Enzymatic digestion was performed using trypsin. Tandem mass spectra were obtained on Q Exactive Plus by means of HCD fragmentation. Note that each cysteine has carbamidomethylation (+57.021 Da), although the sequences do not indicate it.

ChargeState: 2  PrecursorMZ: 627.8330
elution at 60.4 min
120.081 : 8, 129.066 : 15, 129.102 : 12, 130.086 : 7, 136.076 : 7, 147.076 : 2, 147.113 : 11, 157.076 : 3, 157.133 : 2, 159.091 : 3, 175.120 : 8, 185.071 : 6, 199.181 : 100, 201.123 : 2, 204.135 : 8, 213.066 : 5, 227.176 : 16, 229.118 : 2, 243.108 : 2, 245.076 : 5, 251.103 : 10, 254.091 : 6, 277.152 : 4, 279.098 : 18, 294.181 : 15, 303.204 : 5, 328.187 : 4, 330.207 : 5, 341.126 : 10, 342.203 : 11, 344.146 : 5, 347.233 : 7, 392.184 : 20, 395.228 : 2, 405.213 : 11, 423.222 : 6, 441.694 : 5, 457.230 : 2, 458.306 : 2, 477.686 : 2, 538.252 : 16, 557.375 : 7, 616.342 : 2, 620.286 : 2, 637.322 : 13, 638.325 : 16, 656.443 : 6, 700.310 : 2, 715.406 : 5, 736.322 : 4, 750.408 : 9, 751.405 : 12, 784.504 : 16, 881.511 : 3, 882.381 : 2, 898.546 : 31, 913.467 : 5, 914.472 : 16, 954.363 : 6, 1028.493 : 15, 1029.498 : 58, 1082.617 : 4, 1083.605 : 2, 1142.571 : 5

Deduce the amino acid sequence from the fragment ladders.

Neutral precursor mass: 1253.651 Da, from m/z 627.8330 at charge 2+.

Beginning at water plus a proton (19.018), read the y ions from the C-terminus:
y1 147.113: +128.095 = K
y2 294.181: +147.068 = F
y3 423.222: +129.041 = E
y4 538.252: +115.030 = D
y5 637.322: +99.070 = V
y6 750.408: +113.086 = L/I
y7 913.467: +163.059 = Y
y8 1028.493: +115.026 = D
Difference between MH+ and the last y ion: 226.17 = a gap consistent with L/I + L/I

b series, N-terminal end first, starting from the mass of a proton (1.007):
b2 227.176: +226.169 = a gap consistent with L/I + L/I
b3 342.203: +115.027 = D

These singly charged ions give only part of the sequence: <226.169>DYLVDEFK. Any L could be I.

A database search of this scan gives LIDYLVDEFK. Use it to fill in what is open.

226.169: LI, 226.168 by calculation
The whole peptide comes to 1253.654 Da, against 1253.651 measured.

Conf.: 99%
Fragment ions: immonium F (120.081); y(1)-H2O (129.102); y(1)-NH3 (130.086); immonium Y (136.076); y(1) (147.113); a(2) (199.181); int ID-CO (201.123); b(2) (227.176); int ID (229.118); int DE (245.076); int DY-CO (251.103); y(2)-NH3 (277.152); int DY (279.098); y(2) (294.181); int LVD (328.187); b(3) (342.203); int VDE (344.146); int IDY (392.184); y(3)-H2O (405.213); y(3) (423.222); y(7) 2+ (457.230); y(4) (538.252); y(5)-NH3 (620.286); y(5) (637.322); y(6) (750.408); y(7) (913.467); y(8) (1028.493)